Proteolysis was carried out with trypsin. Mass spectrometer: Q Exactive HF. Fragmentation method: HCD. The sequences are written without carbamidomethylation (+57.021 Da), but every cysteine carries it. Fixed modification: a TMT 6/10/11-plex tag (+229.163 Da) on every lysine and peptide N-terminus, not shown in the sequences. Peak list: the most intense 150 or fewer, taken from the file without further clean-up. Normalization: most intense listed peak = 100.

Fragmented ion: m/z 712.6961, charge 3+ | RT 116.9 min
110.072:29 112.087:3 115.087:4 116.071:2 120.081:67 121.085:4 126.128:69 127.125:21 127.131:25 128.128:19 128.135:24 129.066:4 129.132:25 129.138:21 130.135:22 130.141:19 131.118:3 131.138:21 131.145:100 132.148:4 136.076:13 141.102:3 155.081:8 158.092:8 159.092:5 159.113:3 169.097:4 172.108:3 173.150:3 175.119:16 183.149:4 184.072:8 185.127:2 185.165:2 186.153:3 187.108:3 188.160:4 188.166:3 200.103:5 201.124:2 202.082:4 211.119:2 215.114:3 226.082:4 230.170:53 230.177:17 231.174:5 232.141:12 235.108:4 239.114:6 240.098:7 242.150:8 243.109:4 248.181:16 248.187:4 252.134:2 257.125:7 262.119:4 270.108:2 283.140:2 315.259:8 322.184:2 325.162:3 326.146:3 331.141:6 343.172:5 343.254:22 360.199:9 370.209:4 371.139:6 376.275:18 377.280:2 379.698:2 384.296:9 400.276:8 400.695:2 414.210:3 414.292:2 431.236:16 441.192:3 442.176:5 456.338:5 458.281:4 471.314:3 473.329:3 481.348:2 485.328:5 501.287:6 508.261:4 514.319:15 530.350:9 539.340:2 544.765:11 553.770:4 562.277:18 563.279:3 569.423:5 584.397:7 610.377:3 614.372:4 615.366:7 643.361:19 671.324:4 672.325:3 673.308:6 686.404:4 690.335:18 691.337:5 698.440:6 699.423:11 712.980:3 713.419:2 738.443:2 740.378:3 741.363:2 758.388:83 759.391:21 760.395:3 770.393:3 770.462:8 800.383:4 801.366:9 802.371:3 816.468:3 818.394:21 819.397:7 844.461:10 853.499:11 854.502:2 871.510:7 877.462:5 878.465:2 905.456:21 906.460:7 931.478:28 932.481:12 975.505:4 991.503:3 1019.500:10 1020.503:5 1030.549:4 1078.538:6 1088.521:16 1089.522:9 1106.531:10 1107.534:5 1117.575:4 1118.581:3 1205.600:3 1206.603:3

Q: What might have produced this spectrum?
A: LGNEDFNSVIQQMAQGR
Estimated probability: 99%

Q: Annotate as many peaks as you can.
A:
| m/z | ion |
|---|---|
| 131.145 | reporter |
| 758.388 | b5+ |
| 126.128 | reporter |
| 120.081 | Imm-F |
| 230.170 | cleaved tag |
| 931.478 | y8+ |
| 127.131 | reporter |
| 129.132 | reporter |
| 128.135 | reporter |
| 343.254 | b1+ |
| 130.135 | reporter |
| 131.138 | reporter |
| 759.391 | b5+ iso1 |
| 127.125 | reporter |
| 129.138 | reporter |
| 905.456 | b6+ |
| 818.394 | y7+ |
| 130.141 | reporter |
| 643.361 | b4+ |
| 128.128 | reporter |
| 562.277 | y5+ |
| 690.335 | y6+ |
| 1088.521 | b8-H2O+ |
| 175.119 | y1+ |
| 431.236 | y4+ |
| 514.319 | b3+ |
| 932.481 | y8+ iso1 |
| 232.141 | y2+ |
| 1019.500 | b7+ |
| 1106.531 | b8+ |
| 801.366 | y7-NH3+ |
| 360.199 | y3+ |
| 1089.522 | b8-H2O+ iso1 |
| 400.276 | b2+ |
| 315.259 | a1+ |
| 184.072 | int NS-H2O |
| 158.092 | y1-NH3+ |
| 242.150 | int IQ |
| 819.397 | y7+ iso1 |
| 257.125 | int QQ |
| 615.366 | a4+ |
| 906.460 | b6+ iso1 |
| 1078.538 | a8+ |
| 331.141 | int QMA |
| 673.308 | y6-NH3+ |
| 343.172 | y3-NH3+ |
| 691.337 | y6+ iso1 |
| 231.174 | cleaved tag iso1 |
| 877.462 | a6+ |
| 1020.503 | b7+ iso1 |
| 1107.534 | b8+ iso1 |
| 200.103 | int AQ |
| 262.119 | int FN |
| 202.082 | int NS |
| 370.209 | int IQQ |
| 1030.549 | y9+ |
| 169.097 | int SV-H2O |
| 1117.575 | y10+ |
| 121.085 | Imm-F iso1 |
| 132.148 | reporter iso1 |
| 112.087 | Imm-R-NH3 |
| 802.371 | y7-NH3+ iso1 |
| 1206.603 | b9+ iso1 |
| 740.378 | b5-H2O+ |
| 760.395 | b5+ iso2 |
| 563.279 | y5+ iso1 |
| 215.114 | y2-NH3+ |
| 187.108 | int SV |
| 172.108 | int AQ-CO |
| 159.113 | int SV-CO |
| 1205.600 | b9+ |
| 1118.581 | y10+ iso1 |
| 991.503 | a7+ |
| 414.210 | y4-NH3+ |
| 878.465 | a6+ iso1 |
| 741.363 | b5-NH3+ |

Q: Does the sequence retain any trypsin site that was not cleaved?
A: It has none.

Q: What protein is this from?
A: InaD-like protein (PATJ, Q8NI35), residues 114 to 130.

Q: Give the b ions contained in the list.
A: b1, b2, b3, b4, b5, b6, b7, b8 and b9.

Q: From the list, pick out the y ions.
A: y1, y2, y3, y4, y5, y6, y7, y8, y9 and y10.